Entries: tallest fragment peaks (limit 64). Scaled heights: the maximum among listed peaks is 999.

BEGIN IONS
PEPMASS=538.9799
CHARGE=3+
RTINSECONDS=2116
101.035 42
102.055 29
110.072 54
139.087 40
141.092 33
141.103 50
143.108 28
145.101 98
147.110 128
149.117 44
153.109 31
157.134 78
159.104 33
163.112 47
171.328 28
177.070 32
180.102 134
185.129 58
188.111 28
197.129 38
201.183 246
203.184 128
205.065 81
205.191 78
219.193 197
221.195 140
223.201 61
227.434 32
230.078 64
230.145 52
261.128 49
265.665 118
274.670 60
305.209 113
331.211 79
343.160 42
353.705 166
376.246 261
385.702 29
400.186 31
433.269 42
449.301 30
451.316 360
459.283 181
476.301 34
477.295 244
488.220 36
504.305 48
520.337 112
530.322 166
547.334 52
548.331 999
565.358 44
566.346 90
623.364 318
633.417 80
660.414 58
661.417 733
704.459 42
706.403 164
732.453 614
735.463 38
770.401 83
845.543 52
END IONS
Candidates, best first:
1. (itraq8)-ATALAIM(ox)GDK(itraq8) (confidence 0.99)
Molecular formula: C56[13C]14H123N17[15N]2O21S
Theoretical neutral mass: 1613.9272 Da
Mass error: -5.8 ppm
Share of listed intensity explained: 67%
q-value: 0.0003
Annotation: 548.331 = b3; 661.417 = b4; 732.453 = b5; 451.316 = y1; 623.364 = y3; 376.246 = b1; 477.295 = b2; 459.283 = b2-H2O; 353.705 = y4-CH4SO²⁺; 530.322 = b3-H2O; 706.403 = y4-CH4SO; 305.209 = tag ion; 520.337 = a3; 566.346 = y2; 770.401 = y4; 205.065 = internal-M(ox)G; 633.417 = a4; 157.134 = internal-AL-CO; 274.670 = y2-H2O²⁺; 185.129 = internal-AL; 845.543 = b6; 261.128 = internal-IM(ox); 704.459 = a5; 177.070 = internal-M(ox)G-CO; 449.301 = a2; 385.702 = y4²⁺

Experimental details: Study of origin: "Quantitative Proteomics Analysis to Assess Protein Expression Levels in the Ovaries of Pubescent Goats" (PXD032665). Organism(s): Capra hircus. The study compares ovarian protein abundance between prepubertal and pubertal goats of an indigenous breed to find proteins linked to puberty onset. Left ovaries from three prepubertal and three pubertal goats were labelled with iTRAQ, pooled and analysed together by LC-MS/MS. Sample conditions: strain: Anhui white goat; material: ovary; itraq mix: prepubertal and pubertal ovaries. The peptides come from proteins digested with trypsin. Instrument | Q Exactive HF.